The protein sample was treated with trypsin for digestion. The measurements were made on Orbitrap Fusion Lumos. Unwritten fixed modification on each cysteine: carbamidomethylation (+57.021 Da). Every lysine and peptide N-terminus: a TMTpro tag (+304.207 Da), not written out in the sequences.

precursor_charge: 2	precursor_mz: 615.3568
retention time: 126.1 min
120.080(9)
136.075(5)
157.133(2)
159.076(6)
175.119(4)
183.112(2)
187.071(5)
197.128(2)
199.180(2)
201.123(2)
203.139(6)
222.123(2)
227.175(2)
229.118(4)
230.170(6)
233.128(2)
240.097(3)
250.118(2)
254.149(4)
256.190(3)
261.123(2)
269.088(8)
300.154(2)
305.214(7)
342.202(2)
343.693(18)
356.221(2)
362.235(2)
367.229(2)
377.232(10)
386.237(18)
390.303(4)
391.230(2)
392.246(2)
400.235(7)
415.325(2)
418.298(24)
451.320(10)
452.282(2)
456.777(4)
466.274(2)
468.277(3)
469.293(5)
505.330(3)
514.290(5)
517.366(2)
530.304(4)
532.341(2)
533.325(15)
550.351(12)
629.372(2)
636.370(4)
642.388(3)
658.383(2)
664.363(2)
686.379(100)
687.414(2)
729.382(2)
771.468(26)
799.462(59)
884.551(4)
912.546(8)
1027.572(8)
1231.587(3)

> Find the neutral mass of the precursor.
Computed: 1228.699 Da. Method: (m/z − 1.00728) × 2.

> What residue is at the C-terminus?
Leucine or isoleucine, i.e. L/I.

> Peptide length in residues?
It contains 8 residues.

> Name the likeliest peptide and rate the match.
1. IDH[Oxidation]ILDAL: probable, 90%

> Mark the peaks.
b_3 = 686.38, b_4 = 799.46, a_4 = 771.47, b_1 = 418.30, b_2 = 533.33, internal-DH[Oxidation] = 269.09, b_6 = 1027.57, b_5 = 912.55, intact tag = 305.21, b_4²⁺ = 400.24, y_2 = 203.14, internal-DA-CO = 159.08, internal-DA = 187.07, b_6²⁺ = 514.29, internal-LD = 229.12, b_5²⁺ = 456.78, a_5 = 884.55, a_1 = 390.30, a_2 = 505.33, internal-IL-CO = 199.18, y_3-H2O = 300.15, internal-ILD = 342.20, internal-LD-CO = 201.12, a_3 = 658.38, internal-IL = 227.18, b_4-H2O²⁺ = 391.23

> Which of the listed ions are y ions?
y2.